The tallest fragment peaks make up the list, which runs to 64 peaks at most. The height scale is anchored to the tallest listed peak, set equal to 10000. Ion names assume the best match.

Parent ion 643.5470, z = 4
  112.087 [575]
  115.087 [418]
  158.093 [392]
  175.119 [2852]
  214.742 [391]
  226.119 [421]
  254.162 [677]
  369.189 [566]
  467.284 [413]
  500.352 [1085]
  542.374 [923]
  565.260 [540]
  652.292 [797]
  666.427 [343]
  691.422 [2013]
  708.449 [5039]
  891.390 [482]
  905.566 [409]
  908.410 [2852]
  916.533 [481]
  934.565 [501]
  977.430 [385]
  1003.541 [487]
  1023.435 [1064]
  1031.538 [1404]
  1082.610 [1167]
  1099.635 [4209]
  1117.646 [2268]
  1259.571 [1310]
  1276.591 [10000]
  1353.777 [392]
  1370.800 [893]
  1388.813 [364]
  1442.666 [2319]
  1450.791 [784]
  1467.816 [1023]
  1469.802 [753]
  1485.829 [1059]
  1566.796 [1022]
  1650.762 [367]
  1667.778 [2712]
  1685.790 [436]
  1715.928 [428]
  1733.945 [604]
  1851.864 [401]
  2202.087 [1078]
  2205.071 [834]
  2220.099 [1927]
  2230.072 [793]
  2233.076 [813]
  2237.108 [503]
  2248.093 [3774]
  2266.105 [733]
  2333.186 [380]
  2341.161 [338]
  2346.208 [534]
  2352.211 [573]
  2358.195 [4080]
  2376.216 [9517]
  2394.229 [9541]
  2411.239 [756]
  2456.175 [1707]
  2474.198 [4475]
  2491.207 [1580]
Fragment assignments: 175.119 [y1] | 565.260 [y5] | 652.292 [y6] | 908.410 [y8] | 1023.435 [y9] | 1276.591 [y11] | 542.374 [b2] | 1031.538 [b6] | 158.093 [y1-NH3] | 891.390 [y8-NH3] | 1259.571 [y11-NH3] | 1442.666 [y13-H3PO4] | 1667.778 [y15-H3PO4] | 708.449 [b4-H3PO4] | 467.284 [b6-H3PO4^2] | 1003.541 [a6] | 369.189 [internal PRD] | 112.087 [imm. R-NH3]
Sequence: (tmt)-RRPS(ph)PQPS(ph)PRDQQSSSSER
Match probability: 0.99
Calculated monoisotopic mass: 2570.1591 Da | Precursor mass error: -0.1 ppm | Backbone bonds with an ion: 8 of 18 | Neutral mass: 2570.159 Da

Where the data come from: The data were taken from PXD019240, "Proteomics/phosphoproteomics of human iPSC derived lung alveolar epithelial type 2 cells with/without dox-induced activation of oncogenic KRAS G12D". This one is from Homo sapiens. The enzyme used for digestion was trypsin. The experiment used Q Exactive HF-X as its mass spectrometer. Fragment peaks have been charge-reduced to 1+ wherever their charge could be determined.